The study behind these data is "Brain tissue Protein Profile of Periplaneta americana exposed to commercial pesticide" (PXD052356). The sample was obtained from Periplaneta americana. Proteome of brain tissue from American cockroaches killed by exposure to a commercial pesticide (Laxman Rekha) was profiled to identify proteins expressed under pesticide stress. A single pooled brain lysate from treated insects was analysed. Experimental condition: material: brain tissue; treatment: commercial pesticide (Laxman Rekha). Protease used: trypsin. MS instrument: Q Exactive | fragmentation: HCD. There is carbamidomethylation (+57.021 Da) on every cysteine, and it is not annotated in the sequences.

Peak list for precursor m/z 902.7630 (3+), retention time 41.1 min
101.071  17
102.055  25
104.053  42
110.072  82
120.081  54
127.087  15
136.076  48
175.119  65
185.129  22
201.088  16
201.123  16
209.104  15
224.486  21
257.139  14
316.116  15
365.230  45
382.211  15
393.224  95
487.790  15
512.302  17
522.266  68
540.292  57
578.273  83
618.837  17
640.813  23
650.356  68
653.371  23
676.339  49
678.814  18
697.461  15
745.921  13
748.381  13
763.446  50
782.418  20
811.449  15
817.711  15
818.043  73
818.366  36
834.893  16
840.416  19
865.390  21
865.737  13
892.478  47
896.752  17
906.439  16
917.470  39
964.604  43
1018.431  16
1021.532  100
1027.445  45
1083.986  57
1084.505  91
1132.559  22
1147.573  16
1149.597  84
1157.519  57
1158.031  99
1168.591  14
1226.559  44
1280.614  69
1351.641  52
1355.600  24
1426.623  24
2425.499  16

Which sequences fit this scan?
IAAHFLEEEDAEAMQEELKEAFR
Reliability: 0.99

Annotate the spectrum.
{"Imm-Q": 101.071, "Imm-E": 102.055, "Imm-M": 104.053, "Imm-H": 110.072, "Imm-F": 120.081, "y1": 175.119, "b2": 185.129, "a4": 365.230, "b4": 393.224, "y4": 522.266, "b5": 540.292, "b10++": 578.273, "y10++": 640.813, "y5": 650.356, "b6": 653.371, "y11++": 676.339, "y6": 763.446, "b7": 782.418, "y7": 892.478, "precursor-H2O+++": 896.752, "y17-H2O++": 1018.431, "y8": 1021.532, "y17++": 1027.445, "y18++": 1083.986, "b19-NH3++": 1084.505, "y9-NH3": 1132.559, "y9": 1149.597, "b20++": 1157.519, "b20++ M+1": 1158.031, "b11": 1226.559, "y10": 1280.614, "y11": 1351.641, "b12": 1355.600, "b13": 1426.623}